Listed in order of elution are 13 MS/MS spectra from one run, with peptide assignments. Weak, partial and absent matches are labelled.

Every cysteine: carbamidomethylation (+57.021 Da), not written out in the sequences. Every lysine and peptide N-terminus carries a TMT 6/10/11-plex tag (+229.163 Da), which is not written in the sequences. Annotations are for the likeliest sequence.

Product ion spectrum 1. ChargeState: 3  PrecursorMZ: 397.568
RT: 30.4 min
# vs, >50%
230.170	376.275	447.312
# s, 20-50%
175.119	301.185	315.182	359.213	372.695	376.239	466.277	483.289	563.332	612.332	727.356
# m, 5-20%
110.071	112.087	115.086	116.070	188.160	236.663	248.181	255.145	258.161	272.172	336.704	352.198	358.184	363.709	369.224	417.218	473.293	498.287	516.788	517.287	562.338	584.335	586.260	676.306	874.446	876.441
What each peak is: no ion series assigned
Peptide call: no peptide assigned
Precursor neutral mass: 1189.682 Da

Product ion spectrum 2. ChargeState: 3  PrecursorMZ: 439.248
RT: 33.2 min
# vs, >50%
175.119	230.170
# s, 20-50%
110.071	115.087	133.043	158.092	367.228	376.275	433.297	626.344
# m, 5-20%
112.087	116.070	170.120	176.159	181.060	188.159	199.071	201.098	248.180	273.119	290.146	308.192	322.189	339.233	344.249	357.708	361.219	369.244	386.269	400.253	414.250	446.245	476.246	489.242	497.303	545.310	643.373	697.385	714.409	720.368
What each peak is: no ion series assigned
Peptide call: no confident match
Precursor neutral mass: 1314.722 Da

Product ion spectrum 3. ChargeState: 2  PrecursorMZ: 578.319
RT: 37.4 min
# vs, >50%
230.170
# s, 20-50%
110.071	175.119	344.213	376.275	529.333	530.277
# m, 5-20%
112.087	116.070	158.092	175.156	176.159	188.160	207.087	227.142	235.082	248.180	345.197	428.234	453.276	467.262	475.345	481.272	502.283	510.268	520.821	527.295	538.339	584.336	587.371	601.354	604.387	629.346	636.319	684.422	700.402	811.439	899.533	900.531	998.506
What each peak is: whole tag at 230.17; y1 at 175.12; b3 at 530.28; y8 at 811.44; b4 at 629.35; y5 at 527.30; y5-NH3 at 510.27; a4 at 601.35; b1 at 345.20; y1-NH3 at 158.09; immonium R-NH3 at 112.09; a3 at 502.28
Peptide call: DGQVPPASR [0.65]
Precursor neutral mass: 1154.623 Da

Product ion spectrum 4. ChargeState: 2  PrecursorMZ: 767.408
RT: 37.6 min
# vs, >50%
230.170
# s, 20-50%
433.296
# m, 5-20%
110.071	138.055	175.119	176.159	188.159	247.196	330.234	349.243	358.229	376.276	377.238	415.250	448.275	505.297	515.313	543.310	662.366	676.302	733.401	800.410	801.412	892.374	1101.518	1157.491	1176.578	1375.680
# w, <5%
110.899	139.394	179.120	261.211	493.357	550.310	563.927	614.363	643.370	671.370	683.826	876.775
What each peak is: no ion series assigned
Peptide call: no peptide assigned
Precursor neutral mass: 1532.801 Da

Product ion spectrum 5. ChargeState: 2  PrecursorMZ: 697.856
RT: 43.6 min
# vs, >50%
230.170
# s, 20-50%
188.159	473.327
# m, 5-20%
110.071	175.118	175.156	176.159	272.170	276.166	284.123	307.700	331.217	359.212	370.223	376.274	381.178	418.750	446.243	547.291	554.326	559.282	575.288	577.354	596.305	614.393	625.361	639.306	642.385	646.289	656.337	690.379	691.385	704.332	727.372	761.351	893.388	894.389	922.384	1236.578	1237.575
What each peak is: whole tag at 230.17; y2 at 473.33; y1 at 376.27; b1 at 359.21; a1 at 331.22; b2 at 446.24; b3 at 575.29; b4 at 704.33; a3 at 547.29; b5 at 761.35; y4 13C at 691.39; y4 at 690.38
Peptide call: ESEEGCPK with an M+1 precursor [0.90]
Theoretical neutral mass: 1392.6961 Da
Share of listed intensity explained: 45%
Bond coverage: 7 of 7
Precursor neutral mass: 1393.697 Da (M+1 peak)
Order not fixed by the main ion series: none

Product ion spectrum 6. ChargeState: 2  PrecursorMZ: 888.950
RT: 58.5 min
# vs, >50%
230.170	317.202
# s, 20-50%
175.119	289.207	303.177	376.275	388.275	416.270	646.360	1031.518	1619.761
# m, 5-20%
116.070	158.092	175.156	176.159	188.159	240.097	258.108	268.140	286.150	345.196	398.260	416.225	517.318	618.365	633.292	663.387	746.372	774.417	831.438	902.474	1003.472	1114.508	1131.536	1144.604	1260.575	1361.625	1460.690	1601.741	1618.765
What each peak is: whole tag at 230.17; b1 at 317.20; y1 at 376.28; b2 at 416.27; y4-NH3 at 646.36; a2 at 388.28; a1 at 289.21; b3 at 517.32; y10 at 1361.63; y9 at 1260.58; y4 at 663.39; b8 at 1114.51; y11 at 1460.69; b2-H2O at 398.26
Peptide call: SVTMT[Phospho]DGLTADK [0.40]
Precursor neutral mass: 1775.885 Da

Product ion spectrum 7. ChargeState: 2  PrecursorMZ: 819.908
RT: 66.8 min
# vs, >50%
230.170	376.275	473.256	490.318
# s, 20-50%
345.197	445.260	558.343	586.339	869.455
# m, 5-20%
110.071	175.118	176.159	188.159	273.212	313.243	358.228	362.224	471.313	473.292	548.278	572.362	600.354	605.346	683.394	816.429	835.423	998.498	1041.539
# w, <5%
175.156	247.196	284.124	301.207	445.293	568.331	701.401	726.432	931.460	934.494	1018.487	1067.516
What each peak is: no ion series assigned
Peptide call: no peptide assigned
Precursor neutral mass: 1637.801 Da

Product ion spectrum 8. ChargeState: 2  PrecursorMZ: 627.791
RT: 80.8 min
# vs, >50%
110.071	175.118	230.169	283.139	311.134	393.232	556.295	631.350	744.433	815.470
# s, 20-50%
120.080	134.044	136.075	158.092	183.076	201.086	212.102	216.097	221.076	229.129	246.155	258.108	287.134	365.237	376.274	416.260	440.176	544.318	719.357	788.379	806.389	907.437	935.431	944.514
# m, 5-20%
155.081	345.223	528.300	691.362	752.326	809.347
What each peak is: whole tag at 230.17; b2 at 556.30; b1 at 393.23; immonium Y at 136.08; b3 at 719.36; b4 at 806.39; b5 at 935.43; b4-H2O at 788.38; a5 at 907.44; y1 at 134.04; y2 at 221.08; a1 at 365.24; a2 at 528.30; a3 at 691.36
Peptide call: YYYSEVSD [0.95]
Theoretical neutral mass: 1253.5655 Da
Share of listed intensity explained: 34%
Bond coverage: 7 of 7
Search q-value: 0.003
Precursor neutral mass: 1253.567 Da
Order not fixed by the main ion series: none

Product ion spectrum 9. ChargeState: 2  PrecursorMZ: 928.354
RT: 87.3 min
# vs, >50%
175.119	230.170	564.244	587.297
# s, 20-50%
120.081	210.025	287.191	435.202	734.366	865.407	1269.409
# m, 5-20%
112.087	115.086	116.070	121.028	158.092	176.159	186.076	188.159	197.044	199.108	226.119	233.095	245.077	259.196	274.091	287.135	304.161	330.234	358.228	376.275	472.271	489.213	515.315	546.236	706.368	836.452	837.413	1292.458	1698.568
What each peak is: no ion series assigned
Peptide call: no confident match
Precursor neutral mass: 1854.693 Da

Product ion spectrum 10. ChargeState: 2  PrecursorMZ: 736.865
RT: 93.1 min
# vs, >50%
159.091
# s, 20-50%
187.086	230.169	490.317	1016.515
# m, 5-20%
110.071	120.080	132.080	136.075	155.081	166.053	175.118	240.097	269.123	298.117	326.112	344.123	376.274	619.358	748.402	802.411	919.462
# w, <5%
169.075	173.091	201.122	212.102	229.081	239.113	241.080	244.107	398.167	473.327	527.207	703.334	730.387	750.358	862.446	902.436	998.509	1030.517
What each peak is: no ion series assigned
Peptide call: no confident match
Precursor neutral mass: 1471.715 Da

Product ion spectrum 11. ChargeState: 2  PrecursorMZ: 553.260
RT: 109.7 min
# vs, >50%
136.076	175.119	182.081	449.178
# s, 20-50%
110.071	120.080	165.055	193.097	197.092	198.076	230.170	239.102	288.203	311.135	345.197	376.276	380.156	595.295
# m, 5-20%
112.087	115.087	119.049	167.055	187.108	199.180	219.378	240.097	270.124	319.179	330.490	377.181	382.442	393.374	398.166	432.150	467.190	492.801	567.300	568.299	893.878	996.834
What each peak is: no ion series assigned
Peptide call: not identified
Precursor neutral mass: 1104.505 Da

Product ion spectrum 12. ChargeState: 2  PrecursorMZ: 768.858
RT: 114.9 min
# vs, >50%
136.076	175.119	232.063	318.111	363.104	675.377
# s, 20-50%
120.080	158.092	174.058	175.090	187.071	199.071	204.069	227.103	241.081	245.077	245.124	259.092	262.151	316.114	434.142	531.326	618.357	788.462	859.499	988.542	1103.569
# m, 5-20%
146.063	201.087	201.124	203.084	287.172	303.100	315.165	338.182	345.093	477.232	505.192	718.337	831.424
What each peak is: no ion series assigned
Peptide call: no confident match
Precursor neutral mass: 1535.701 Da

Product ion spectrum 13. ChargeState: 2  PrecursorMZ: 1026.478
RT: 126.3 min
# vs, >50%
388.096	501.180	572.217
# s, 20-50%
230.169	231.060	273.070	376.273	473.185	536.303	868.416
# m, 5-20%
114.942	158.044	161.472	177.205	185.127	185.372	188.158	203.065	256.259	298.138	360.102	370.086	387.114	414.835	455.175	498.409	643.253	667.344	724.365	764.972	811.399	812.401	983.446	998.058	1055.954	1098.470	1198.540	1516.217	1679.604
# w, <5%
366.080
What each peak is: no ion series assigned
Peptide call: no peptide assigned
Precursor neutral mass: 2050.941 Da

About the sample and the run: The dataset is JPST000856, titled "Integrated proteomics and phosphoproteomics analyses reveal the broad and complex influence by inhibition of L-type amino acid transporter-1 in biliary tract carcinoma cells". This sample is of Homo sapiens origin. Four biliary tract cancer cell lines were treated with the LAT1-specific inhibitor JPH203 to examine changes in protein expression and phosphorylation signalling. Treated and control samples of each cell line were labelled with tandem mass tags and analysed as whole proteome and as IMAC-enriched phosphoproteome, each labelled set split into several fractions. Sample conditions: strain: KKU-100; material: biliary tract cancer cells; extract: whole proteome. Digested with trypsin. MS/MS acquired on Q Exactive.